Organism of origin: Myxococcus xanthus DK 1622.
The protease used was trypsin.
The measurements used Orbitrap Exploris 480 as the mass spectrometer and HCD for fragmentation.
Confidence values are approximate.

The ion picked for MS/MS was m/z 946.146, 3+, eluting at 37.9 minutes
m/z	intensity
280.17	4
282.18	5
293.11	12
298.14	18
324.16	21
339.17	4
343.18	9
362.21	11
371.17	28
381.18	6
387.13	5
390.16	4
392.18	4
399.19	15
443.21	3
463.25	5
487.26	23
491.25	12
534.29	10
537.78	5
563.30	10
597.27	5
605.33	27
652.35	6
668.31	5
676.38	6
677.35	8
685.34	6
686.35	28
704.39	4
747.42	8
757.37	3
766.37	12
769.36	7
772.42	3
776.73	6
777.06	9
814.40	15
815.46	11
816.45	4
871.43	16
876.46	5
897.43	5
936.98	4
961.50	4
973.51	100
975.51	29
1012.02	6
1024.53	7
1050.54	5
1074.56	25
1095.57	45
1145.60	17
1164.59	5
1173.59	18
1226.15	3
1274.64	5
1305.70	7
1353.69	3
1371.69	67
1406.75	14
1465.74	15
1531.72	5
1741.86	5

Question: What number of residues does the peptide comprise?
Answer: Its length is 26 residues.

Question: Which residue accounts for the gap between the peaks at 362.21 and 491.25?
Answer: The match is glutamate (E): gap 129.04, residue mass 129.04.

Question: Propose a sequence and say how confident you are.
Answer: VVYEPPEPLAPLC[+57.0215]PEATPEAISAVMR [high]

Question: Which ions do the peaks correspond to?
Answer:
- y9, 973.51
- y13, 1371.69
- b10, 1095.57
- PLC[+57.0215] internal, 371.17
- y13++, 686.35
- PPEPLA internal, 605.33
- y10, 1074.56
- y9++, 487.26
- EPP internal, 324.16
- y22++, 1173.59
- PEA internal, 298.14
- y11, 1145.60
- y16++, 871.43
- PEAT internal, 399.19
- b13, 1465.74
- b7, 814.40
- y14++, 766.37
- b4, 491.25
- YE internal, 293.11
- b3, 362.21
- y5, 563.30
- PPEPL internal, 534.29
- y13-H2O++, 677.35
- y7, 747.42
- b12, 1305.70
- b9, 1024.53
- y6, 676.38
- y19++, 1012.02
- PLAPLC[+57.0215] internal, 652.35
- y16, 1741.86
- y12, 1274.64
- PLC[+57.0215]PEA internal, 668.31
- PLC[+57.0215]PE internal, 597.27
- y14, 1531.72
- y22-H2O++, 1164.59
- y8, 876.46
- a4, 463.25
- PLA internal, 282.18
- y10++, 537.78
- C[+57.0215]PE internal, 387.13
- YEP internal, 390.16
- VYE internal, 392.18
- y14-H2O++, 757.37
- y13-H2O, 1353.69

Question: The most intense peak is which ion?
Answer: The annotation at m/z 973.51 is y9, which stands for the last 9 residues (PEAISAVMR), charge 1+.

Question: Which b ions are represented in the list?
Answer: b3, b4, b7, b9, b10, b12 and b13.

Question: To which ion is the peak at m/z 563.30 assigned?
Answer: The signal at m/z 563.30 is annotated y5: the last 5 residues (SAVMR), charge 1+.